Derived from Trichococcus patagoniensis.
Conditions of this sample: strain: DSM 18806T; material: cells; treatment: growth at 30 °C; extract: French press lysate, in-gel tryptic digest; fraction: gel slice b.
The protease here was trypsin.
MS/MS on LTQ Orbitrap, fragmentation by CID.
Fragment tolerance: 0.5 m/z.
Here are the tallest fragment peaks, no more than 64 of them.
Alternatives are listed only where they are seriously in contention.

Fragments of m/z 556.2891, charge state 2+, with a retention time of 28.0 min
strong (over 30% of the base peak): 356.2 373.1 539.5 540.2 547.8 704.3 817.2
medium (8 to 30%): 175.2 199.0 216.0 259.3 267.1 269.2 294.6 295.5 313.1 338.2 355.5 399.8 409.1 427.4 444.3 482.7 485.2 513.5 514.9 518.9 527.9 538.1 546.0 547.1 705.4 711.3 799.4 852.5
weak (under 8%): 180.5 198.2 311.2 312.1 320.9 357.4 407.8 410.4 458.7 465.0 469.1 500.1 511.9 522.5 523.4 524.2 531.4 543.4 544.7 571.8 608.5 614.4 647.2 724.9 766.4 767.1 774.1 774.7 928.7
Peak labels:
- y1+ +R, 175.2
- y2+ +Y, 338.2
- y5+ +TAH, 647.2
- y6+ +G, 704.3
- y7+ +L, 817.2
- y7-H2O+, 799.4
- a2+, 267.1
- prec-H2O++, 547.8
- y6+ iso1, 705.4
Proposed peptide: FFLGTAHYR
Confidence: 99%
Modifications: none
Elemental formula: C54H74N14O12
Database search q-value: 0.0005
Source protein: Cysteine--tRNA ligase (cysS, A0A2T5IJH0)
Residues: 296-304
Protein's organism: Trichococcus patagoniensis
Measured neutral mass: 1110.564 Da